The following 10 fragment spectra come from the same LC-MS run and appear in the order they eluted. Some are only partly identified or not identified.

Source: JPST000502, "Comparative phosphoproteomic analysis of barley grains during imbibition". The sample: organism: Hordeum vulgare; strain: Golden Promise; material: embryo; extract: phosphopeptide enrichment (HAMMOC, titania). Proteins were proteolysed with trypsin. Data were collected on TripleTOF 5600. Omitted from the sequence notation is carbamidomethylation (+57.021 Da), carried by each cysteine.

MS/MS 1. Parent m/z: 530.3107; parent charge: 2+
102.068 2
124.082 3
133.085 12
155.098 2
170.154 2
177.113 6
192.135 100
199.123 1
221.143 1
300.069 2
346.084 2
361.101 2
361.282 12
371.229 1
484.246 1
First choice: no confident match

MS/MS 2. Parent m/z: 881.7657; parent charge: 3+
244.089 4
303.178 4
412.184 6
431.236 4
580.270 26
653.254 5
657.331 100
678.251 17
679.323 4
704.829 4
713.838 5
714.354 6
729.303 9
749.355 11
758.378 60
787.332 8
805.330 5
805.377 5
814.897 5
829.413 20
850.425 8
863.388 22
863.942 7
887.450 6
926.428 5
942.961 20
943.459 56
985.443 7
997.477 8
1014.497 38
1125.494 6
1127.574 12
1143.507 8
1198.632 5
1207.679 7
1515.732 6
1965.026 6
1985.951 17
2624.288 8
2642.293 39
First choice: RAPEATVM[Oxidation]AANSYHSRSMSWFVK as its M+1 isotope
Confidence: 25%
Assigned peaks:
244.089 4 none
303.178 4 none
412.184 6 none
431.236 4 none
580.270 26 none
653.254 5 none
657.331 100 none
678.251 17 none
679.323 4 none
704.829 4 none
713.838 5 none
714.354 6 y11++
729.303 9 none
749.355 11 b14-H2O++
758.378 60 none
787.332 8 none
805.330 5 none
805.377 5 none
814.897 5 y13++
829.413 20 none
850.425 8 none
863.388 22 none
863.942 7 none
887.450 6 none
926.428 5 b9-NH3
942.961 20 none
943.459 56 b9
985.443 7 none
997.477 8 b10-NH3
1014.497 38 b10
1125.494 6 b20++
1127.574 12 y9
1143.507 8 none
1198.632 5 none
1207.679 7 none
1515.732 6 none
1965.026 6 none
1985.951 17 none
2624.288 8 none
2642.293 39 none

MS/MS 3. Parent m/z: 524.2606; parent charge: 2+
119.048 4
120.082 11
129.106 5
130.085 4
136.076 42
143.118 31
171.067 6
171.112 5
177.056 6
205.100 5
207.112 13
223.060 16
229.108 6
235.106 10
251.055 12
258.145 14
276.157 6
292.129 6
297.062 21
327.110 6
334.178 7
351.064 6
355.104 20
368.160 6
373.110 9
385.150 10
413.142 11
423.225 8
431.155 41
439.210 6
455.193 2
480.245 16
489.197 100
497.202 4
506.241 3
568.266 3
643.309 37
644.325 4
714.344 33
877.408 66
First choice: no reliable match

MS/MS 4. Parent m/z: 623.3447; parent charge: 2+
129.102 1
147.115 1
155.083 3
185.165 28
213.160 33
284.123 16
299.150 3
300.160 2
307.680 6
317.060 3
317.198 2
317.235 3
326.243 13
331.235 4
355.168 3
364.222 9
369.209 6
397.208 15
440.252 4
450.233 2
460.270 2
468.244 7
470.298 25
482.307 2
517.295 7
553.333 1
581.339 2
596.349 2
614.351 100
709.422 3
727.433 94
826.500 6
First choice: KDM[Oxidation]IKPGEIAK
Confidence: 50%
Assigned peaks:
129.102 1 y1-H2O
147.115 1 y1
155.083 3 none
185.165 28 none
213.160 33 none
284.123 16 int PGE
299.150 3 none
300.160 2 none
307.680 6 y6++
317.060 3 none
317.198 2 none
317.235 3 none
326.243 13 none
331.235 4 y3
355.168 3 none
364.222 9 none
369.209 6 none
397.208 15 int PGEI
440.252 4 b4-CH4SO
450.233 2 none
460.270 2 y4
468.244 7 int PGEIA
470.298 25 none
482.307 2 none
517.295 7 y5
553.333 1 none
581.339 2 none
596.349 2 y6-H2O
614.351 100 y6
709.422 3 none
727.433 94 none
826.500 6 none

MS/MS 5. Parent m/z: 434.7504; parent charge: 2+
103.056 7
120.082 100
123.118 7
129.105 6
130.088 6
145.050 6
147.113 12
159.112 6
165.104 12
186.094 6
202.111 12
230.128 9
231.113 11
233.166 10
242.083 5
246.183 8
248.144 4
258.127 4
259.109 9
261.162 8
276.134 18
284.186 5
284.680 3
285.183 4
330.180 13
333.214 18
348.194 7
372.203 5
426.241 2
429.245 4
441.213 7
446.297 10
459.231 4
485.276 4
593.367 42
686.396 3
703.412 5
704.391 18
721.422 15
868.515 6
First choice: FQFLSVK
Confidence: 90%
Precursor error: +0.9 ppm
Matched intensity: 70%
Assigned peaks:
103.056 7 none
120.082 100 imm(F)
123.118 7 none
129.105 6 none
130.088 6 y1-NH3
145.050 6 none
147.113 12 y1
159.112 6 none
165.104 12 none
186.094 6 none
202.111 12 none
230.128 9 none
231.113 11 none
233.166 10 int FL-CO
242.083 5 none
246.183 8 y2
248.144 4 a2
258.127 4 b2-H2O
259.109 9 b2-NH3
261.162 8 int FL
276.134 18 b2
284.186 5 none
284.680 3 none
285.183 4 none
330.180 13 int FLS-H2O
333.214 18 y3
348.194 7 int FLS
372.203 5 none
426.241 2 prec-NH3++
429.245 4 none
441.213 7 none
446.297 10 y4
459.231 4 none
485.276 4 none
593.367 42 y5
686.396 3 none
703.412 5 y6-H2O
704.391 18 y6-NH3
721.422 15 y6
868.515 6 none

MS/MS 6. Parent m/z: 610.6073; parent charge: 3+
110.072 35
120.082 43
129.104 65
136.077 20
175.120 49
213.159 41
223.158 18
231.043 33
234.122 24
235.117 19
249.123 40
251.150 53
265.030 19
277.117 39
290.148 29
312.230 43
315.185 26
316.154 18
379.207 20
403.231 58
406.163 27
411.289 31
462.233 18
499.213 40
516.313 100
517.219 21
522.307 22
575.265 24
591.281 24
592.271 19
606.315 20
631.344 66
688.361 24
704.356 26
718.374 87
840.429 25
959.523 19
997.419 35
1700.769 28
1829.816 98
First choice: no peptide assigned

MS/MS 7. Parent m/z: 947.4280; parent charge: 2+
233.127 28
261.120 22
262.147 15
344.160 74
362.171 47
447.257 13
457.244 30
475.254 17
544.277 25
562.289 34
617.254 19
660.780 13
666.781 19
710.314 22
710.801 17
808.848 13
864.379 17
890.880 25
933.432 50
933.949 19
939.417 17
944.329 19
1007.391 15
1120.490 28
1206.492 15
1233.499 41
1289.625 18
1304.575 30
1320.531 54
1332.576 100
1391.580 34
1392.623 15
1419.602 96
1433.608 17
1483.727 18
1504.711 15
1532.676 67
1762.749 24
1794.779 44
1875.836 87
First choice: not identified

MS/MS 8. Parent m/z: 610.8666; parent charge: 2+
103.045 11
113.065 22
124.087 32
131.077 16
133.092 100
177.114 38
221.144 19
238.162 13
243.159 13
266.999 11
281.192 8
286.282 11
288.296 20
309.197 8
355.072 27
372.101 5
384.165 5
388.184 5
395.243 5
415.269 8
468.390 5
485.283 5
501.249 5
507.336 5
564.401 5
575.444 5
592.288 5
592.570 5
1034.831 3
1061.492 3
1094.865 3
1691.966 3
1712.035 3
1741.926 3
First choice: not identified

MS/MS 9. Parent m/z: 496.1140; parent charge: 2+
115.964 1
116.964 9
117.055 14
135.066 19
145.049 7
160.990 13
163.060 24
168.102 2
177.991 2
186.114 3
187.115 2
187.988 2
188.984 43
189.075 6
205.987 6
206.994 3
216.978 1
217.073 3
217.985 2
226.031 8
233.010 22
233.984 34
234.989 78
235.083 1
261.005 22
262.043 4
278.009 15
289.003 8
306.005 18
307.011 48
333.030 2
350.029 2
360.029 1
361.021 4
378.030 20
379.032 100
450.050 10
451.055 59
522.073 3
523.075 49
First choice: no confident match

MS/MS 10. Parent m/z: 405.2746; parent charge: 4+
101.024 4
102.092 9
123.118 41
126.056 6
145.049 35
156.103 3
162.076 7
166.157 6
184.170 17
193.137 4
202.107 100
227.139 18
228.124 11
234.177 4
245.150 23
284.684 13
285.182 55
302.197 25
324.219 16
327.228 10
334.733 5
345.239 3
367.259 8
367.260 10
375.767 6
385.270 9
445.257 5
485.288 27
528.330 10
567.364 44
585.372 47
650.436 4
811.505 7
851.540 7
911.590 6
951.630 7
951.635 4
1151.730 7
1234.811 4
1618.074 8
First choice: no confident match